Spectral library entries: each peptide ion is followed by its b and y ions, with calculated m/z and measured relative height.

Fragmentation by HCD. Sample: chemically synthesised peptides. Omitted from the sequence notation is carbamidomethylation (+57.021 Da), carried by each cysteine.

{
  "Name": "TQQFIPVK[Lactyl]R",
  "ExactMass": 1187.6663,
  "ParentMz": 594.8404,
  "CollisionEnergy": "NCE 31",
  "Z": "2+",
  "mz_values": [175.12,230.11,286.18,342.72,358.17,375.24,416.26,474.30,505.24,544.32,571.36,618.32,684.44,715.38,831.51,959.57,1014.56,1087.63],
  "intensity_values": [16,53,8,1,24,6,1,1,17,1,100,2,29,1,42,50,1,1],
  "ion": ["y1+","b2+","y4++","y5++","b3+","y2+","y6++","y3+","b4+","y8++","y4+","b5+","y5+","b6+","y6+","y7+","b8+","y8+"]
}

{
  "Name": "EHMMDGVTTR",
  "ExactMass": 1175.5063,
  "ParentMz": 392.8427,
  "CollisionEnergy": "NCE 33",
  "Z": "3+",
  "mz_values": [175.12,189.11,267.11,276.17,377.21,398.15,476.28,533.30,644.22,648.33,701.24],
  "intensity_values": [42,3,34,27,100,28,5,5,2,2,10],
  "ion": ["y1+","y3++","b2+","y2+","y3+","b3+","y4+","y5+","b5+","y6+","b6+"]
}

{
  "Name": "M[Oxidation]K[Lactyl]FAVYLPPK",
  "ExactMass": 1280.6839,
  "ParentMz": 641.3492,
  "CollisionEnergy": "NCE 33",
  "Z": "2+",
  "mz_values": [147.11,244.17,333.17,341.22,348.16,454.30,495.23,566.26,617.37,665.33,716.43,787.47,828.40,934.54,941.48,1038.53,1134.66],
  "intensity_values": [6,26,1,100,15,6,11,6,3,7,5,11,8,16,2,1,2],
  "ion": ["y1+","y2+","b5++","y3+","b2+","y4+","b3+","b4+","y5+","b5+","y6+","y7+","b6+","y8+","b7+","b8+","y9+"]
}

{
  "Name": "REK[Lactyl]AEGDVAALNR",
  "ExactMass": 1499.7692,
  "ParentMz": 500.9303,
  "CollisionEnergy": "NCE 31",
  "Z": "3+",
  "mz_values": [175.12,237.15,243.64,272.66,279.16,286.15,289.16,343.68,372.19,402.25,429.70,473.28,479.24,486.27,544.32,557.30,606.81,643.39,686.35,743.37,815.44,858.40,957.46,1028.50],
  "intensity_values": [16,1,5,1,4,1,7,7,3,20,5,56,20,10,100,12,1,11,8,12,3,78,9,3],
  "ion": ["y1+","y4++","b3++","y5++","b4++","b2+","y2+","b5++","b6++","y3+","b7++","y4+","b8++","b3+","y5+","b4+","b11++","y6+","b5+","b6+","y8+","b7+","b8+","b9+"]
}

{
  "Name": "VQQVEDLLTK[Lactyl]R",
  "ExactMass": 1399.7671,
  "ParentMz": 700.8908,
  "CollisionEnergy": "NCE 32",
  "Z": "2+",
  "mz_values": [175.12,228.13,356.19,375.24,409.24,455.26,476.28,523.30,584.30,589.37,613.83,699.33,812.41,817.48,925.50,946.52,1045.59,1173.65],
  "intensity_values": [100,61,23,8,4,6,16,1,3,10,3,2,3,14,1,71,23,23],
  "ion": ["y1+","b2+","b3+","y2+","y6++","b4+","y3+","y8++","b5+","y4+","b10++","b6+","b7+","y6+","b8+","y7+","y8+","y9+"]
}